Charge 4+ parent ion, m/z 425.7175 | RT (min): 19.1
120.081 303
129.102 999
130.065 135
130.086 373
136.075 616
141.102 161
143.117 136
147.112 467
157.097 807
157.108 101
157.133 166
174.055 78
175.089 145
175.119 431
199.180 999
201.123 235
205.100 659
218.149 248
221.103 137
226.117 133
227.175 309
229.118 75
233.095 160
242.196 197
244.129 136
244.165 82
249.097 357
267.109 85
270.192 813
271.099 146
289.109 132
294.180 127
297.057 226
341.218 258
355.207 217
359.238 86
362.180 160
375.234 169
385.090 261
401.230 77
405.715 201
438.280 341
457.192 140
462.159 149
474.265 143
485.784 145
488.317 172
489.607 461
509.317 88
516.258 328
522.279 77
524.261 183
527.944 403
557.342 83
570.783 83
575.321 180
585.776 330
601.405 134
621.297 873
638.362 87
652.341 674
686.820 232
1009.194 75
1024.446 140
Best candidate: LLTMAGW[Dioxidation]DKPAEHAK (strong, 85%)
Chemical formula: C75H118N20O23S | Theoretical neutral mass: 1698.8399 Da | Error: +0.6 ppm | Matched intensity: 36% | Bonds covered: 8 of 14 | Source protein: Zinc metalloprotease (CCNA_03619, A0A0H3CCN8) | Protein positions: 238-252 | Taxon: Caulobacter vibrioides | Observed mass: 1698.841 Da | Residues the ladder does not order: G6-K9, P10-E12
Fragment assignments:
- y1, 147.112
- y2, 218.149
- y3, 355.207
- y6, 652.341
- y10++, 585.776
- y11++, 621.297
- y12++, 686.820
- b2, 227.175
- y1-H2O, 129.102
- y1-NH3, 130.086
- y2-NH3, 201.123
- a2, 199.180
- AGW[Dioxidation]D internal, 462.159

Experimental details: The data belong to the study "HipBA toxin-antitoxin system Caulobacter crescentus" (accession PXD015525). Sampled organism(s): Caulobacter vibrioides NA1000. Sample conditions: strain: NA1000; material: cells; genotype: wild type; time: exponential phase; medium: PYE; extract: SCX fraction, IMAC phosphopeptide enrichment. Digested with trypsin. The peptide ions were fragmented by HCD; the mass spectrometer was Q Exactive.